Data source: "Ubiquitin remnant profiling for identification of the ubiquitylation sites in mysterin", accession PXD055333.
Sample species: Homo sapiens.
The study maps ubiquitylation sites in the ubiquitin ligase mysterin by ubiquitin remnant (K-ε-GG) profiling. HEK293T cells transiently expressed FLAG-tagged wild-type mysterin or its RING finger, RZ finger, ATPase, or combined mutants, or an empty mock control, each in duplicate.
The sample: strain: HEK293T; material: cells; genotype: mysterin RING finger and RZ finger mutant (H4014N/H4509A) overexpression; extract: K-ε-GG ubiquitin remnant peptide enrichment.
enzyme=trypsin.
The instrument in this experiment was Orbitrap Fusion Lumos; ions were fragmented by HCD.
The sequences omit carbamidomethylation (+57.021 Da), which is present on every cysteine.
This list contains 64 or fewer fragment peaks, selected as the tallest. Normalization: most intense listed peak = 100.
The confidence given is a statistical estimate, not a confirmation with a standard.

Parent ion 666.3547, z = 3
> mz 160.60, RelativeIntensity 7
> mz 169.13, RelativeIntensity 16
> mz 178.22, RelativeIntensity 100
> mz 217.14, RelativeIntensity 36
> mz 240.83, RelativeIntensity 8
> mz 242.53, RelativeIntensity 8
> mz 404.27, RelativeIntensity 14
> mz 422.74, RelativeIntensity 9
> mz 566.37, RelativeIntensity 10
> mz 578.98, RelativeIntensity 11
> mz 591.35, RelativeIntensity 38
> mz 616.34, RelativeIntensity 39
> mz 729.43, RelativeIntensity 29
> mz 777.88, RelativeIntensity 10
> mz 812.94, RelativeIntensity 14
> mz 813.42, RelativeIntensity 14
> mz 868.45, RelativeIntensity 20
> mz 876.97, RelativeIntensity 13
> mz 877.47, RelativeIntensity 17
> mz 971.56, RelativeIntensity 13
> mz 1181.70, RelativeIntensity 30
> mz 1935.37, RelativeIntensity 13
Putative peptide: IMQEEGQPLK[GG]LPDTKR
Match confidence: probable
PTMs: a diglycine remnant of ubiquitin on K10
Molecular formula: C85H145N25O28S
Calculated monoisotopic mass: 1996.0412 Da
Backbone bonds with an ion: 7 of 15
Marked peaks: 616.34 -> y5; 591.35 -> y9++; 217.14 -> a2; 1181.70 -> y9; 729.43 -> y6; 868.45 -> y14-NH3++; 877.47 -> y14++ M+1; 404.27 -> y3; 812.94 -> y13++; 876.97 -> y14++; 971.56 -> y7; 566.37 -> internal PLK[GG]L